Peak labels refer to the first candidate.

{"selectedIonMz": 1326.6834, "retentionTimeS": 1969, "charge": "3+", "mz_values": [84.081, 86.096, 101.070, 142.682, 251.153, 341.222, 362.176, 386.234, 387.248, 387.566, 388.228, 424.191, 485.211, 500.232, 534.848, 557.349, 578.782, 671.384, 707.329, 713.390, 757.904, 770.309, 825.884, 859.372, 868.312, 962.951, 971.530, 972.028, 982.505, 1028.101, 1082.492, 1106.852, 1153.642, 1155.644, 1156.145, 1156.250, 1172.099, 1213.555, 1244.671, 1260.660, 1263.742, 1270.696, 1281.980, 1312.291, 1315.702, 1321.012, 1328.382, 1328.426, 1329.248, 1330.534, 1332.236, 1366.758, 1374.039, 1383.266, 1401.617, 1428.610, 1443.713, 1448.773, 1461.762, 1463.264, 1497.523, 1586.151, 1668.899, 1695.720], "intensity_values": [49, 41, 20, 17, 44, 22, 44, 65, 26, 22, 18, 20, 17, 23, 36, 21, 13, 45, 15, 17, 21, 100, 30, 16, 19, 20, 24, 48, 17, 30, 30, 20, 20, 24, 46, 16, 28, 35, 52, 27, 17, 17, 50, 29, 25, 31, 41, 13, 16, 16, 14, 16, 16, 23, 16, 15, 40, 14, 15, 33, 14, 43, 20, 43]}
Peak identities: 84.08 -> Imm-K-NH3; 86.10 -> Imm-L/I; 101.07 -> Imm-Q; 251.15 -> b2; 362.18 -> b3-H2O; 485.21 -> b9++; 770.31 -> b7; 825.88 -> b15-H2O++; 971.53 -> y17++; 972.03 -> y17++ M+1; 1028.10 -> y18++; 1082.49 -> b10; 1155.64 -> y21++; 1156.15 -> y21++ M+1; 1213.56 -> b11; 1321.01 -> precursor-NH3+++; 1383.27 -> y25++; 1448.77 -> y26++
Interpretation: HLEGMSDQAIMDLNLPTGIPIVYELDAALKPTKPMR
Estimated probability: 60%

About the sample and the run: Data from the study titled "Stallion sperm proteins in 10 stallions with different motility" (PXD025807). The sample material stems from Equus caballus. Recorded for this sample: material: spermatozoa; method: reversed-phase UHPLC, positive ESI, Q-TOF, auto MS/MS, label-free. The protein sample was treated with trypsin for digestion. Frag. method: CID.